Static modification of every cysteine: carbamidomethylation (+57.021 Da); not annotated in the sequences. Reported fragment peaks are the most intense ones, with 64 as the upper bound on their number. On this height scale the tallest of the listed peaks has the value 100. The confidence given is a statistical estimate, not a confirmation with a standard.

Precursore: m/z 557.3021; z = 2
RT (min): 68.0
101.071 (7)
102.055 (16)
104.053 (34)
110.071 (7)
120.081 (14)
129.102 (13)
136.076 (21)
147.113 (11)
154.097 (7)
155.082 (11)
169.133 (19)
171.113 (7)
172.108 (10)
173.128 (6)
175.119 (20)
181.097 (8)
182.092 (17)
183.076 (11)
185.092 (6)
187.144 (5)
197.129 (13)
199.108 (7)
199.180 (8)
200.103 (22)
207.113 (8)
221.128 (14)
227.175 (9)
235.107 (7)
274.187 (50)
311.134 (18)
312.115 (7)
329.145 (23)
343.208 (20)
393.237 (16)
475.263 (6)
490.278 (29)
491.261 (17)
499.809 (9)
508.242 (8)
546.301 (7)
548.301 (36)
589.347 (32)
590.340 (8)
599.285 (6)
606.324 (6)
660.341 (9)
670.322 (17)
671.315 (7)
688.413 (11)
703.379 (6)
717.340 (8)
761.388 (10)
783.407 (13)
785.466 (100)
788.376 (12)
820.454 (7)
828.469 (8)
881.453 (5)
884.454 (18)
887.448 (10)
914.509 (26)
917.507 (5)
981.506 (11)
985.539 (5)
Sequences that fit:
- QAEPVVFPAR - 90%
Mods: none
Chemical formula: C51H80N14O14
Calculated mass: 1112.5978 Da
Intensity explained: 52%
Observed mass: 1112.590 Da
Identified fragments:
- a1, 101.071
- immonium E, 102.055
- immonium F, 120.081
- internal PV-CO, 169.133
- a2, 172.108
- y1, 175.119
- b2-H2O, 182.092
- b2-NH3, 183.076
- internal PV, 197.129
- b2, 200.103
- b3-H2O, 311.134
- b3, 329.145
- y3, 343.208
- y7++, 393.237
- y4, 490.278
- b5-NH3, 508.242
- prec-H2O++, 548.301
- y5, 589.347
- b6-H2O, 606.324
- y6, 688.413
- y7, 785.466
- y8, 914.509
- y9, 985.539
Another precursor seems to contribute: MPTLAAM(ox)AYK (2+), giving y1 147.113, y5 599.285, y6 670.322, y7 783.407, y8 884.454, y9 981.506

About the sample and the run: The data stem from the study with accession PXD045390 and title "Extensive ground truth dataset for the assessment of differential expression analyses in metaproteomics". Protein digestion was performed with trypsin. The fragmentation method was HCD, and the measurements were made on Orbitrap Exploris 480.